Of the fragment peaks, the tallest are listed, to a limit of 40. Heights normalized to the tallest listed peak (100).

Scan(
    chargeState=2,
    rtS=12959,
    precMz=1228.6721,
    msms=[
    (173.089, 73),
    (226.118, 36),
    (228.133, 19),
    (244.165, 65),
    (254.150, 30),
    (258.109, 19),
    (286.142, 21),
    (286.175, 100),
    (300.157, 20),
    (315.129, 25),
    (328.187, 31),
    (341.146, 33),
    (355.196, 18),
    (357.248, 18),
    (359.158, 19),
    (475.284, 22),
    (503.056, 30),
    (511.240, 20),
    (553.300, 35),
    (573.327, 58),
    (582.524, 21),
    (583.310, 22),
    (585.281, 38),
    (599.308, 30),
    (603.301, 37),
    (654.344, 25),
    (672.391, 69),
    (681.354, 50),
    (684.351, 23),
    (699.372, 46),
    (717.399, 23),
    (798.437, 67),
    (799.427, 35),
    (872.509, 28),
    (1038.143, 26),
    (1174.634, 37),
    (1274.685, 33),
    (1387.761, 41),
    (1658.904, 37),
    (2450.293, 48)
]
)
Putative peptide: TALVDAAGVASLLTTAETVVTDLPK
Confidence: 90%
PTMs: none | Formula: C108H186N26O38 | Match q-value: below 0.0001 | Observed mass: 2455.330 Da | Residues the ladder does not order: T1-A2, V4-G8, A10-L12, T14-E17, T18-V19, T21-D22, P24-K25
Labelled peaks: y2 244.17; y3 357.25; y5 573.33; y6 672.39; y8 872.51; y12 1274.69; y13 1387.76; y16 1658.90; b2 173.09; b3 286.18; b8 699.37; b9 798.44; b6-H2O 553.30; b8-H2O 681.35; AGV internal 228.13; DAA internal 258.11; DAAG internal 315.13; LVD internal 328.19

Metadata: Derived from Schistosoma mansoni. Recorded for this sample: material: male posterior third (back end); time: adult, 45 days after mouse infection; sex: male. Enzyme: trypsin.